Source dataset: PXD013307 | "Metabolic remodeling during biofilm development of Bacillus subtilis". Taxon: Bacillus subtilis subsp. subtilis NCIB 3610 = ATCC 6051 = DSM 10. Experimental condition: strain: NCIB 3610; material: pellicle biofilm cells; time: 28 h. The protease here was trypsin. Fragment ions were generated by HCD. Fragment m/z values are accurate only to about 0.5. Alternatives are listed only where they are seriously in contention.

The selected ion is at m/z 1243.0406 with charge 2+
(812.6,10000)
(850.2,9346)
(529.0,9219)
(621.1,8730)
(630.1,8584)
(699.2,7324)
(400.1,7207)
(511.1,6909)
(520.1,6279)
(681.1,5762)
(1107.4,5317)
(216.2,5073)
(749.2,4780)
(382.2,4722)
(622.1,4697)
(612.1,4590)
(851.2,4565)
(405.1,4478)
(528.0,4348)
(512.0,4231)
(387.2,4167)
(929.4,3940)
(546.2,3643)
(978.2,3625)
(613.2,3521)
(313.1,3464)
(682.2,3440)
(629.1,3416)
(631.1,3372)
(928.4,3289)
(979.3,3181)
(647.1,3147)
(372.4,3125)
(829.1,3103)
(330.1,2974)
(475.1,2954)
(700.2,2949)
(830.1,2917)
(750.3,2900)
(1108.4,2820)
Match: QSNSETSLVDTSEEQTQTDEEK [99%]
Formula: C97H157N27O49
Precursor error: +1.7 ppm
Explained intensity: 62%
Bond coverage: 11 of 21
From protein: ESX secretion system protein YukC (yukC, P71070)
Protein's organism: Bacillus subtilis
Observed mass: 2484.067 Da
Residues the ladder does not order: Q1-S2, S4-E5, S7-E13, E20-K22
Annotated peaks:
850.2  y7
529.0  b5-17
621.1  y5
630.1  b6-17
400.1  b4-17
520.1  y4
1107.4  y9
216.2  b2
749.2  y6
622.1  y5 13C
851.2  y7 13C
405.1  y3
528.0  b5-18
929.4  b9-17
546.2  b5
978.2  y8
313.1  b3-17
629.1  b6-18
631.1  b6-17 13C
928.4  b9-18
647.1  b6
330.1  b3
750.3  y6 13C
1108.4  y9 13C